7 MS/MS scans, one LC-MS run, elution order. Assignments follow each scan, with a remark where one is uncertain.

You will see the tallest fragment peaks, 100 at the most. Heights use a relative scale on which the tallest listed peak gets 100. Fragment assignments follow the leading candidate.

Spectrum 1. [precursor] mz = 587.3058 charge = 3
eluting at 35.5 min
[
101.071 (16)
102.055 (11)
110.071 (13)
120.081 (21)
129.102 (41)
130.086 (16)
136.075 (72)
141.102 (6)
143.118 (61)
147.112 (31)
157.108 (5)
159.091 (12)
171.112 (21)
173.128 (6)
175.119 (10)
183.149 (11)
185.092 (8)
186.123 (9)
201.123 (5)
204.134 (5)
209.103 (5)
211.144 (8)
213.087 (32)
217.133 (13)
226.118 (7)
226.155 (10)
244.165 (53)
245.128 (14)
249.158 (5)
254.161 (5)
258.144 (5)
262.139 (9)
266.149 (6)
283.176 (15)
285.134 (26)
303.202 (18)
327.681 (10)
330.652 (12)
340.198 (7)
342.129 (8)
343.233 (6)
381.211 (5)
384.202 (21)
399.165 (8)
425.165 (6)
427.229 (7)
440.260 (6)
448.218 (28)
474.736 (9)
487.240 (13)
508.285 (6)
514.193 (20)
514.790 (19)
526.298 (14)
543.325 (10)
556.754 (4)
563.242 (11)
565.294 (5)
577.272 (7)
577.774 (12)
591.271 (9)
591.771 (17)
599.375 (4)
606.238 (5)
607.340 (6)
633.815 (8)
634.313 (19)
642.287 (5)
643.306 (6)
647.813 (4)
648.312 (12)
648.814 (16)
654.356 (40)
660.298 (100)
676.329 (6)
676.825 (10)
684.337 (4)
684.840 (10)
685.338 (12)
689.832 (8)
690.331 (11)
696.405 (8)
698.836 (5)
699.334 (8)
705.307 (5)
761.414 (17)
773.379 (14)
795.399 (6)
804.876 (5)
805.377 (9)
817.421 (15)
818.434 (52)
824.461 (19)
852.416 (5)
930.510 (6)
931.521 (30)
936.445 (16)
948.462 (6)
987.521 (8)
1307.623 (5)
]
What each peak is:
Q immonium: 101.071
y1-H2O: 129.102
y1-NH3: 130.086
Y immonium: 136.075
a2: 143.118
y1: 147.112
W immonium: 159.091
b2: 171.112
y2: 262.139
y5(2+): 330.652
PK(cam)G internal: 340.198
PDW internal: 399.165
PK(cam)GS internal: 427.229
y3: 448.218
PDWD internal: 514.193
PK(cam)GSV internal: 526.298
y4: 563.242
y5-H2O: 642.287
PK(cam)GSVQ internal: 654.356
y5: 660.298
b7: 696.405
y6: 773.379
y13(2+): 795.399
b8: 824.461
y7: 936.445
b9: 987.521
y11: 1307.623
Proposed sequence: AVPK(cam)GSVQYLPDWDK [70%]

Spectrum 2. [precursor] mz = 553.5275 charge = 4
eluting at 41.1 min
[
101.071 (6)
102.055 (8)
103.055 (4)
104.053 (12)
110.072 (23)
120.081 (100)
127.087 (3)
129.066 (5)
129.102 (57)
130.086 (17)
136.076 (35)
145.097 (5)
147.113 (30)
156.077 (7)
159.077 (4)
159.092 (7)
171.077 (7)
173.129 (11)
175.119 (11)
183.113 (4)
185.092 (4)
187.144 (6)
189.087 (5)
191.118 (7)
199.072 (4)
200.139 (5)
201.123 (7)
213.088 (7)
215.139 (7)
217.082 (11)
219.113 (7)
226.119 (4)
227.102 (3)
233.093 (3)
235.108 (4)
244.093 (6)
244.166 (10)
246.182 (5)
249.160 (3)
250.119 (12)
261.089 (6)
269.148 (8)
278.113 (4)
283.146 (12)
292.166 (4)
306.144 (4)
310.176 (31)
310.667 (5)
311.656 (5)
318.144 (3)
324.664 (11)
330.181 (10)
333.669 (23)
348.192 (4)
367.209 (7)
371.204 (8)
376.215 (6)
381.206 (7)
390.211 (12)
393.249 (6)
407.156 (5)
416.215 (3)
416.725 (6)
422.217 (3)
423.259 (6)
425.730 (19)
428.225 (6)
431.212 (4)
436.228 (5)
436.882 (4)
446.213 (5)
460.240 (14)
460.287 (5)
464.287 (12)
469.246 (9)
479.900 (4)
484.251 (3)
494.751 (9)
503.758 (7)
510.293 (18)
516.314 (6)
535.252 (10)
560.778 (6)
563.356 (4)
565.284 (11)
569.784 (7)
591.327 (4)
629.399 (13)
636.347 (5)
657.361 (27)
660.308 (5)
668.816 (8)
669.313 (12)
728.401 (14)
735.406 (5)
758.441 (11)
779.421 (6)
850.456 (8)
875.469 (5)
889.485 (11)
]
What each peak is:
H immonium: 110.072
b2-NH3(2+): 120.081
y1-H2O: 129.102
y1-NH3: 130.086
Y immonium: 136.076
y1: 147.113
SL-CO internal: 173.129
SL-H2O internal: 183.113
TL-CO internal: 187.144
TD-CO internal: 189.087
FA-CO internal: 191.118
TD-H2O internal: 199.072
SL internal: 201.123
TL internal: 215.139
TD internal: 217.082
FA internal: 219.113
FS internal: 235.108
b5(2+): 283.146
y2-H2O: 292.166
AFS internal: 306.144
y2: 310.176
b6-H2O(2+): 324.664
FSL-H2O internal: 330.181
b6(2+): 333.669
FSL internal: 348.192
b3: 371.204
b7-H2O(2+): 381.206
b7(2+): 390.211
b8-H2O(2+): 416.725
y3: 423.259
b8(2+): 425.730
b4: 428.225
b13(3+): 446.213
b9(2+): 460.240
b10-H2O(2+): 494.751
b10(2+): 503.758
y4: 510.293
b11(2+): 560.778
b5: 565.284
y5: 657.361
b13-NH3(2+): 660.308
b13(2+): 668.816
b13(2+) 13C: 669.313
y6: 728.401
b7: 779.421
b8: 850.456
y7: 875.469
Proposed sequence: RVDGHTLAS(-h2o)SNTDFAFSLYK [45%]; else RVDGHTLASS(-h2o)NTDFAFSLYK [30%]; else RVDGHTLASSNTD(-h2o)FAFSLYK [5%]; else RVDGHTLASSNT(-h2o)DFAFSLYK [5%]

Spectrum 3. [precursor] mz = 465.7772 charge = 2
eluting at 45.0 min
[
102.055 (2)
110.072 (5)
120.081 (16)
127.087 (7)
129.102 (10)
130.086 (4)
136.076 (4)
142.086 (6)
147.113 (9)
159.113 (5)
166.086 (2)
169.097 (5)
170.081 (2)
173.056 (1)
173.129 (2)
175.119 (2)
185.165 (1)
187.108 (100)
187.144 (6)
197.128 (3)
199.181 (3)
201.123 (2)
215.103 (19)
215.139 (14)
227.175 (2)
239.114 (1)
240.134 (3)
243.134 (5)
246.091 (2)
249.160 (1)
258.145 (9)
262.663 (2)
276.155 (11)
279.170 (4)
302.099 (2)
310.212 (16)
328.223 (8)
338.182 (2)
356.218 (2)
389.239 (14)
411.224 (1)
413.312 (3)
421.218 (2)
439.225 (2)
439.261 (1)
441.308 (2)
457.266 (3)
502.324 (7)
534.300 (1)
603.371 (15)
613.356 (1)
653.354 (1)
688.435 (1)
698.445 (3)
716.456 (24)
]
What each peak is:
E immonium: 102.055
y1-H2O: 129.102
y1-NH3: 130.086
y1: 147.113
a2: 187.108
LT-CO internal: 187.144
LT-H2O internal: 197.128
II-CO internal: 199.181
b2: 215.103
LT internal: 215.139
II internal: 227.175
IE internal: 243.134
y2-H2O: 258.145
y2: 276.155
LTI-H2O internal: 310.212
LTI internal: 328.223
IIE internal: 356.218
y3: 389.239
b4-H2O: 411.224
LTII internal: 441.308
precursor-NH3(2+): 457.266
y4: 502.324
y5: 603.371
y6-H2O: 698.445
y6: 716.456
Proposed sequence: DVLTIIEK [99%]
Mass error: -3.8 ppm

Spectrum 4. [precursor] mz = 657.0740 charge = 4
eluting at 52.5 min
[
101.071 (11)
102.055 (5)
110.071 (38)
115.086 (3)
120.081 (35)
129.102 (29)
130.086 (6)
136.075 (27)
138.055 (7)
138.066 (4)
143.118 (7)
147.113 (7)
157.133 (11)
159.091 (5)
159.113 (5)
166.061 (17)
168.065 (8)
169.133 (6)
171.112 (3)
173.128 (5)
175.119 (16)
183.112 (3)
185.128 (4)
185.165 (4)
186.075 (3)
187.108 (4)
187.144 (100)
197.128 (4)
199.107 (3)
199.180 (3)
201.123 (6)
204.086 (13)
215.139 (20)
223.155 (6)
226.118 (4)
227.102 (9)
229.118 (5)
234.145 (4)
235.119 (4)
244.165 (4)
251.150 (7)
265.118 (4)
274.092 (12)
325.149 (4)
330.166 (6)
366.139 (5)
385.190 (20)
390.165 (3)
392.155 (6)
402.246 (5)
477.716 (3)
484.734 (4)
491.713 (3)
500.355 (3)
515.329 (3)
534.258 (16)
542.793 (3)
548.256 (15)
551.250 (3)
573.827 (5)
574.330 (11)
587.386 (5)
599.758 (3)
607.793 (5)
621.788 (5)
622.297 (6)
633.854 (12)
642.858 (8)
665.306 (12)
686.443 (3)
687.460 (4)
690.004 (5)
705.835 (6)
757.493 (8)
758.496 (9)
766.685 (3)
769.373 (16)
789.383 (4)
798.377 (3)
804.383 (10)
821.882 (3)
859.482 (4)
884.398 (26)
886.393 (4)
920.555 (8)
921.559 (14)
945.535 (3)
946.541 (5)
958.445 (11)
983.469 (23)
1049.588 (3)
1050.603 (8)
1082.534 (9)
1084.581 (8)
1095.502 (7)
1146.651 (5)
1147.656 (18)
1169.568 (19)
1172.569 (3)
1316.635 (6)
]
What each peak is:
E immonium: 102.055
H immonium: 110.071
F immonium: 120.081
y1: 175.119
a2: 187.144
b2-H2O: 197.128
b2: 215.139
y6(2+): 385.190
y17(3+): 690.004
y19(3+): 766.685
y6: 769.373
y20(3+): 804.383
y7: 884.398
y8: 983.469
y9: 1082.534
y10: 1169.568
b10: 1172.569
y11: 1316.635
Proposed sequence: TILDDLRTEDHFSVVDFNHN(-nh3)VR [35%]; else TILDDLRTEDHFSVVDFN(-nh3)HNVR [35%]

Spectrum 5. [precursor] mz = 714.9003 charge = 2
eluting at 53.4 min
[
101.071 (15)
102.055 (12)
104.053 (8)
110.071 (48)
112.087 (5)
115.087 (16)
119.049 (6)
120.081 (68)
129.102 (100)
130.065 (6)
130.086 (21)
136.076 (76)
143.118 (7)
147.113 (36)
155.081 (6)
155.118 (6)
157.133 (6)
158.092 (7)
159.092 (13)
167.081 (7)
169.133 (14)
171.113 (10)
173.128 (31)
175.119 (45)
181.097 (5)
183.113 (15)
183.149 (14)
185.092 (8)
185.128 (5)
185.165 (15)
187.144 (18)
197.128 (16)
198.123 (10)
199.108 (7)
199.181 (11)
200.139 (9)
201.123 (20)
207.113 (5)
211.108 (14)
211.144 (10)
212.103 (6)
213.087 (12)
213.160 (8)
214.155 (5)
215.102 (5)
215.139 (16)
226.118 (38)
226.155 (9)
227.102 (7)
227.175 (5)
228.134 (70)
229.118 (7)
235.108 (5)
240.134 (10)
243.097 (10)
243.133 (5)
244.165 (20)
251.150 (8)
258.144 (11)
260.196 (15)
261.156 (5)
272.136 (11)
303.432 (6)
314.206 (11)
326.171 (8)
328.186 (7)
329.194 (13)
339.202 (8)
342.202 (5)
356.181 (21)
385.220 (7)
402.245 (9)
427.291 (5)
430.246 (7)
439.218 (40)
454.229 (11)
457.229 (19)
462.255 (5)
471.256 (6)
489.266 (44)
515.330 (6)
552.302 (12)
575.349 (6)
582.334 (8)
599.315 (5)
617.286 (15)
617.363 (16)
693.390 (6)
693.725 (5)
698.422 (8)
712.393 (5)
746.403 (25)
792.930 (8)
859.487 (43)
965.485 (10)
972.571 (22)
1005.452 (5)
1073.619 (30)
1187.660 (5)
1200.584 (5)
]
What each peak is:
E immonium: 102.055
y1-H2O: 129.102
y1-NH3: 130.086
y1: 147.113
a2: 215.102
b2: 243.097
VLT internal: 314.206
a3: 328.186
b3: 356.181
VLTI internal: 427.291
y8(2+): 430.246
b4-H2O: 439.218
b4: 457.229
b8-NH3(2+): 462.255
y5-H2O: 471.256
y5: 489.266
b5-H2O: 552.302
y6: 617.363
y7: 746.403
y8: 859.487
y9: 972.571
y10: 1073.619
Proposed sequence: (fo)-DVLTIIEKPTGSK [80%]

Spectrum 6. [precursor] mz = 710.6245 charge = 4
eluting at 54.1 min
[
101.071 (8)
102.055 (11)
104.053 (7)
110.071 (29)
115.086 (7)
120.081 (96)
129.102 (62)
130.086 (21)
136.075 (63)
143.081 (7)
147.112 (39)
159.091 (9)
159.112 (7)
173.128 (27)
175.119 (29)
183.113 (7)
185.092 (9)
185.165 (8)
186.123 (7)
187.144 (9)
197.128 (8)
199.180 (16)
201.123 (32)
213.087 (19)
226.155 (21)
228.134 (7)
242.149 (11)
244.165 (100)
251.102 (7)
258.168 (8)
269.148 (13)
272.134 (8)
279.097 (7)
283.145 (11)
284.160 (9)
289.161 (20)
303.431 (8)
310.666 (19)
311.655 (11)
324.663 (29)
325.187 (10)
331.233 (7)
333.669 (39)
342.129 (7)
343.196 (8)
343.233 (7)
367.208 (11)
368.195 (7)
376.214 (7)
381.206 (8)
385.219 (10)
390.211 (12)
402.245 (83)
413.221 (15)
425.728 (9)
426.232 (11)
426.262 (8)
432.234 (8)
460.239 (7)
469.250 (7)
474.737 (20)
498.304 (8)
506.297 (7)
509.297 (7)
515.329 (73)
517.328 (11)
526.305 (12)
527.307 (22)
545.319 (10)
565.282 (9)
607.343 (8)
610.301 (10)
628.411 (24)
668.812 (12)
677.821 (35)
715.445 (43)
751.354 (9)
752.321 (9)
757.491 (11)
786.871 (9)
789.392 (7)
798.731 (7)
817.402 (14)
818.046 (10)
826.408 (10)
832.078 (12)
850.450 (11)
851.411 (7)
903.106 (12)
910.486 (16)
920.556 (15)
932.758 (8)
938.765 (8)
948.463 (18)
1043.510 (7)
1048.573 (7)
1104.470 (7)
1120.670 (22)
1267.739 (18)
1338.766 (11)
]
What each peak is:
Q immonium: 101.071
H immonium: 110.071
y1-H2O: 129.102
y1-NH3: 130.086
Y immonium: 136.075
y1: 147.112
b5(2+): 283.145
b6-H2O(2+): 324.663
y3: 331.233
b6(2+): 333.669
b7-H2O(2+): 381.206
b7(2+): 390.211
b8(2+): 425.728
b9-H2O(2+): 460.239
b9(2+): 469.250
K(cam)QLA internal: 498.304
y8(2+): 517.328
b5: 565.282
b13-H2O(2+): 668.812
b13(2+): 677.821
b14(2+): 751.354
y6: 757.491
b15(2+): 786.871
b8: 850.450
y7: 920.556
y9: 1120.670
y10: 1267.739
y11: 1338.766
Proposed sequence: RVDGHTLASSNTDFAFSLYK(cam)QLALK [70%]

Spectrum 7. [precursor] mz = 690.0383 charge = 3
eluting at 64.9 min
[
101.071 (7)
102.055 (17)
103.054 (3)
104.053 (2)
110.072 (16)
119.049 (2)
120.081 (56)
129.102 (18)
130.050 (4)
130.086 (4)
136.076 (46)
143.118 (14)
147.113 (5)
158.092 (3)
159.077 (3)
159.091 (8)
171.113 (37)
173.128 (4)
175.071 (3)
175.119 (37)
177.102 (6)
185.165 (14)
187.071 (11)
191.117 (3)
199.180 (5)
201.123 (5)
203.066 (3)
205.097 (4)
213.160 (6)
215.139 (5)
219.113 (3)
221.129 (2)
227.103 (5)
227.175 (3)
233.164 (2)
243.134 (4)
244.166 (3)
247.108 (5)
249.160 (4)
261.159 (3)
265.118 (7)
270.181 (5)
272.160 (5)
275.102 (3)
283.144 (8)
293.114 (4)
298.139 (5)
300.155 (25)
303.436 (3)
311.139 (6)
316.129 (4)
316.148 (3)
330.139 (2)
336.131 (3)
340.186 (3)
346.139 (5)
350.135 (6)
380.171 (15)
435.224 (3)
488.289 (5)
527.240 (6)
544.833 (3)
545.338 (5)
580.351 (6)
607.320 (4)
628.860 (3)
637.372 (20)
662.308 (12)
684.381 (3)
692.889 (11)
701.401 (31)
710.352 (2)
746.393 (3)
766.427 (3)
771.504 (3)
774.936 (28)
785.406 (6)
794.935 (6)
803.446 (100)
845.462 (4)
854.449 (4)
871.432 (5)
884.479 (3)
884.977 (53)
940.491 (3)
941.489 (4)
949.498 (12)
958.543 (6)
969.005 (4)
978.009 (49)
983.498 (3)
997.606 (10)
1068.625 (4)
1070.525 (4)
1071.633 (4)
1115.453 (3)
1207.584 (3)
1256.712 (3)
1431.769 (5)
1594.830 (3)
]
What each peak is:
Q immonium: 101.071
E immonium: 102.055
F immonium: 120.081
y1-H2O: 129.102
y1-NH3: 130.086
Y immonium: 136.076
a2: 143.118
y1: 147.113
GE-CO internal: 159.077
b2: 171.113
GF-CO internal: 177.102
IV-CO internal: 185.165
GE internal: 187.071
LI-CO internal: 199.180
GF internal: 205.097
IV internal: 213.160
EL-CO internal: 215.139
YT(-h2o)-CO internal: 219.113
LI internal: 227.175
EL internal: 243.134
YT(-h2o) internal: 247.108
EY-CO internal: 265.118
a3: 272.160
EY-H2O internal: 275.102
EY internal: 293.114
b3: 300.155
GEY internal: 350.135
y9(2+): 580.351
y10-NH3(2+): 628.860
y10(2+): 637.372
y11-NH3(2+): 692.889
y11(2+): 701.401
y12-NH3(2+): 766.427
y12(2+): 774.936
y13-NH3(2+): 794.935
y13(2+): 803.446
y14(2+): 884.977
y15-H2O(2+): 940.491
y15(2+): 949.498
y16-H2O(2+): 969.005
y16(2+): 978.009
y10-NH3: 1256.712
Proposed sequence: LGEYGFQNELIVRYT(-h2o)RK [50%]; else LGEYGFQNE(-h2o)LIVRYTRK [35%]

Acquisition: The peptides come from proteins digested with trypsin. Measurements were performed with Q Exactive HF-X as the instrument.